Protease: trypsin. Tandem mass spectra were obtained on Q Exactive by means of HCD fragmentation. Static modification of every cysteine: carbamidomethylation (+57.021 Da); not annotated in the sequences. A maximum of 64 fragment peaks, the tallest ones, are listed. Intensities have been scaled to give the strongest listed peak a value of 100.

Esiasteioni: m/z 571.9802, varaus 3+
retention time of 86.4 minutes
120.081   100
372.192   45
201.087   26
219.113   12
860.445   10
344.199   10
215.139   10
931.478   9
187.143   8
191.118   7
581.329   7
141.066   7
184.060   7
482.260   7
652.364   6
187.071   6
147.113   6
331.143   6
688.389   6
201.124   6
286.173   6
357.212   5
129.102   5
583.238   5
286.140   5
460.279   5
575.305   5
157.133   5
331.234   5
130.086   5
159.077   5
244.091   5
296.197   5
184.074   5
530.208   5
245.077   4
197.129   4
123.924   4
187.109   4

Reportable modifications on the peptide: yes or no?
None.

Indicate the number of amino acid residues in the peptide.
The peptide is 17 residues long.

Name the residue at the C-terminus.
Residue: lysine (K).

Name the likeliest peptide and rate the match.
ADVVTLALAGDIDEIAK, almost certain

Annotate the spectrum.
y1-H2O (129.102) | y1-NH3 (130.086) | y1 (147.113) | a2 (159.077) | b2 (187.071) | y2-NH3 (201.124) | internal AGD (244.091) | b3 (286.140) | y3 (331.234) | y4 (460.279) | y5 (575.305) | b6-H2O (581.329) | b7-H2O (652.364) | y6 (688.389) | y8 (860.445) | y9 (931.478)

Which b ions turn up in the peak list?
b2 and b3.

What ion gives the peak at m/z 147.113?
Peak m/z 147.113 -> y1: the last residue (K), charge 1+.